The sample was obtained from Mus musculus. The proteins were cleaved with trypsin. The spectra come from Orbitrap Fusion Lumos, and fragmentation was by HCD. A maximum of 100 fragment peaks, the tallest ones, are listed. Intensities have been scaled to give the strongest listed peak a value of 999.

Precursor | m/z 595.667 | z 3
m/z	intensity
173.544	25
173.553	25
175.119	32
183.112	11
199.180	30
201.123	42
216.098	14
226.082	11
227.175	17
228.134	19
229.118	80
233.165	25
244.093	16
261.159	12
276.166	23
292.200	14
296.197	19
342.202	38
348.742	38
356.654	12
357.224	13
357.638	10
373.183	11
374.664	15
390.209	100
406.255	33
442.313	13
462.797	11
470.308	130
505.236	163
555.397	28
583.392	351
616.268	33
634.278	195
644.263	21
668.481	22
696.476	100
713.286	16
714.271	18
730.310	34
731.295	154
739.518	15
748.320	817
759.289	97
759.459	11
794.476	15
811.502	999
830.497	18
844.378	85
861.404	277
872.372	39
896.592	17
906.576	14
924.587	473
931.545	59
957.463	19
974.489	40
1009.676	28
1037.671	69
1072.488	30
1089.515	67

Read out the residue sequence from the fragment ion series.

Precursor: m/z 595.667; charge: 3+; neutral mass: 1783.979 Da.

y ions, from the C-terminus, starting at water plus a proton (19.018):
y1 175.119: +156.101 = R
y2 276.166: +101.047 = T
y3 390.209: +114.043 = N
y4 505.236: +115.027 = D
y5 634.278: +129.042 = E
y6 748.320: +114.042 = N
y7 861.404: +113.084 = L/I
y8 974.489: +113.085 = L/I
y9 1089.515: +115.026 = D
The last y ion falls 695.47 short of MH+, which corresponds to a gap that this step does not resolve

b series | from N-terminus | start H+ (1.007):
b? 357.224: +356.217 = a gap that this step does not resolve
b? 470.308: +113.084 = L/I
b? 583.392: +113.084 = L/I
b? 696.476: +113.084 = L/I
b? 811.502: +115.026 = D
b? 924.587: +113.085 = L/I
b? 1037.671: +113.084 = L/I

So far the sequence reads {356.217}LLLDLLNEDNTR, with masses in place of the unread parts. Mass does not tell L from I, so L stands for either.

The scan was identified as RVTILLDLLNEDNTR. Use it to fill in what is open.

RVT weighs 356.217, for the gap of 356.217.
Peptide mass: 1783.979 Da (calculated).

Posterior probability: 0.99
Peak annotations: y1 at 175.119 | y2 at 276.166 | y3 at 390.209 | y4 at 505.236 | y5 at 634.278 | y6 at 748.320 | y6 2+ at 374.664 | y7 at 861.404 | y8 at 974.489 | y9 at 1089.515 | b3 at 357.224 | b4 at 470.308 | b5 at 583.392 | b5 2+ at 292.200 | b6 at 696.476 | b6 2+ at 348.742 | b7 at 811.502 | b7 2+ at 406.255 | b8 at 924.587 | b8 2+ at 462.797 | b9 at 1037.671 | y3-NH3 at 373.183 | y5-H2O at 616.268 | y6-H2O at 730.310 | y6-NH3 at 731.295 | y7-NH3 at 844.378 | y8-NH3 at 957.463 | y9-NH3 at 1072.488 | b7-NH3 at 794.476 | b8-H2O at 906.576 | a4 at 442.313 | a5 at 555.397 | a6 at 668.481 | a8 at 896.592 | a9 at 1009.676 | internal VT-H2O at 183.112 | internal IL-CO at 199.180 | internal VT at 201.123 | internal NT at 216.098 | internal NE-H2O at 226.082 | internal IL at 227.175 | internal LN at 228.134 | internal LD at 229.118 | internal NE at 244.093 | internal LLD at 342.202